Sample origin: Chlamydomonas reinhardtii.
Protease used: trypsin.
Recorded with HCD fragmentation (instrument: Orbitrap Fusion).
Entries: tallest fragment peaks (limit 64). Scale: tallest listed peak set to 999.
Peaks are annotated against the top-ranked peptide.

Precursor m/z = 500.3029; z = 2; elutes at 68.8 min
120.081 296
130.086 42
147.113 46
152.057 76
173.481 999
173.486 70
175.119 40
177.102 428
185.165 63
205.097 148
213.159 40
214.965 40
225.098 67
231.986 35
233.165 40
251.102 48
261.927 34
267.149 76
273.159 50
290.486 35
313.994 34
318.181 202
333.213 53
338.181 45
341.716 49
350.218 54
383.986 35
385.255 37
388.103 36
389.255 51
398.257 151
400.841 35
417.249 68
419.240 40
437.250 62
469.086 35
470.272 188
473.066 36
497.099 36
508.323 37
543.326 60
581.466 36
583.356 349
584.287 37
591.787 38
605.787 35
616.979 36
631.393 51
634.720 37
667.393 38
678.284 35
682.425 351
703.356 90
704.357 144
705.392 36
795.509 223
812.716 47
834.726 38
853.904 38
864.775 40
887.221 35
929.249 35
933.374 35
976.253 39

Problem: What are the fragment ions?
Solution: 147.113 y1; 333.213 y3; 470.272 y4; 583.356 y5; 682.425 y6; 341.716 y6^2; 795.509 y7; 398.257 y7^2; 205.097 b2; 318.181 b3; 417.249 b4; 667.393 b6; 130.086 y1-NH3; 389.255 y7-H2O^2; 177.102 a2; 185.165 internal-LV-CO; 213.159 internal-LV; 225.098 internal-HS; 338.181 internal-LHS; 350.218 internal-VLH; 437.250 internal-VLHS; 120.081 F immonium

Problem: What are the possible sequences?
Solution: GFLVLHSVK
Match confidence: very high, 99%